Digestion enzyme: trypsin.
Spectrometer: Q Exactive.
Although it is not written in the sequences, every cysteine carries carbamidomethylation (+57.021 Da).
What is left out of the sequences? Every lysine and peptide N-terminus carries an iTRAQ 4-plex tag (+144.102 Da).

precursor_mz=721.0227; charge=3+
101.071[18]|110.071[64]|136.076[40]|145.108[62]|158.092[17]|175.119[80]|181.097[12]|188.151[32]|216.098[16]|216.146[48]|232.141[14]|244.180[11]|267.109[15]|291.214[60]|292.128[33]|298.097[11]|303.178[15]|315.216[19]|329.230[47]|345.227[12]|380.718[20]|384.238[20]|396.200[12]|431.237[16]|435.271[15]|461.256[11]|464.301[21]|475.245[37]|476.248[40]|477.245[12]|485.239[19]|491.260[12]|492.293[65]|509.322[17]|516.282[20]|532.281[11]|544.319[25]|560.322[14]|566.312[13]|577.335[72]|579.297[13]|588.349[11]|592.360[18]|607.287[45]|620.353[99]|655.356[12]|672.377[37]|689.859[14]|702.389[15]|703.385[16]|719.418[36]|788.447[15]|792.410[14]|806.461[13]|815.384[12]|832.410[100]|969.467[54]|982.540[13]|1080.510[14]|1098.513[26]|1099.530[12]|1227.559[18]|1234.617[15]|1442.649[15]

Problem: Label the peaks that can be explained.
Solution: y1 (175.119); y2 (303.178); y3 (431.237); y4 (544.319); y5 (672.377); y6 (832.410); y7 (969.467); y7++ (485.239); y8 (1098.513); y9 (1227.559); y11 (1442.649); b1 (216.146); b2 (329.230); b3 (492.293); b4 (620.353); b5 (719.418); b6 (806.461); y1-NH3 (158.092); y5-NH3 (655.356); y6-NH3 (815.384); y8-H2O (1080.510); b5-NH3 (702.389); b6-H2O (788.447); a1 (188.151); a3 (464.301); a4 (592.360); internal SQ (216.098); internal EH (267.109); internal YQ (292.128); internal HC (298.097); immonium Q (101.071); immonium H (110.071); immonium Y (136.076); cleaved tag (145.108)

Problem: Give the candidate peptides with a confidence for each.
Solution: ALYQVSQEEHCQLQQR
Probability: 99%

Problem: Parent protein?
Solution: Coiled-coil domain-containing protein 136 (Ccdc136, Q3TVA9), residues 860 to 875.